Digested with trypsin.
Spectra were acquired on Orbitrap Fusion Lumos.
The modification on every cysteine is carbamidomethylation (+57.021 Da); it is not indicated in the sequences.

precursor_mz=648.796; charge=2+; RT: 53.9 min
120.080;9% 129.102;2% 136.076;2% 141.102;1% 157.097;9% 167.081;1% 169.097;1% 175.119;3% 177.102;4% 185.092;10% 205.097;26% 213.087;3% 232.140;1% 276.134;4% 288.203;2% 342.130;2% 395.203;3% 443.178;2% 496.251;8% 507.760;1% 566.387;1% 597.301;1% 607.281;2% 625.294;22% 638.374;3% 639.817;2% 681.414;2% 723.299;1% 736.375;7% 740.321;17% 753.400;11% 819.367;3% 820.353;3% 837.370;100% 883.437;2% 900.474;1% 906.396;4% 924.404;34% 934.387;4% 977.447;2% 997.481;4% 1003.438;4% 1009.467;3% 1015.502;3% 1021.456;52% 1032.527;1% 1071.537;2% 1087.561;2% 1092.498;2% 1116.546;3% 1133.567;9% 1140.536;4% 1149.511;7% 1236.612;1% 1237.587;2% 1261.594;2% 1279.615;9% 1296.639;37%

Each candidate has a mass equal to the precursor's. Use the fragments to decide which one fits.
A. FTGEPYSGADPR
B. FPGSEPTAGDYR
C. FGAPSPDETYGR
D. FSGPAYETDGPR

C

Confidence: 99%
Explained peaks:
m/z 120.080: F immonium
m/z 136.076: Y immonium
m/z 141.102: int AP-CO
m/z 157.097: int PS-CO
m/z 167.081: int PS-H2O
m/z 169.097: int AP
m/z 175.119: y1
m/z 177.102: a2
m/z 185.092: int PS
m/z 205.097: b2
m/z 213.087: int PD
m/z 232.140: y2
m/z 276.134: b3
m/z 342.130: int PDE
m/z 395.203: y3
m/z 443.178: int PDET
m/z 496.251: y4
m/z 607.281: y5-H2O
m/z 625.294: y5
m/z 723.299: y6-NH3
m/z 740.321: y6
m/z 819.367: y7-H2O
m/z 820.353: y7-NH3
m/z 837.370: y7
m/z 906.396: y8-H2O
m/z 924.404: y8
m/z 1021.456: y9
m/z 1092.498: y10
m/z 1149.511: y11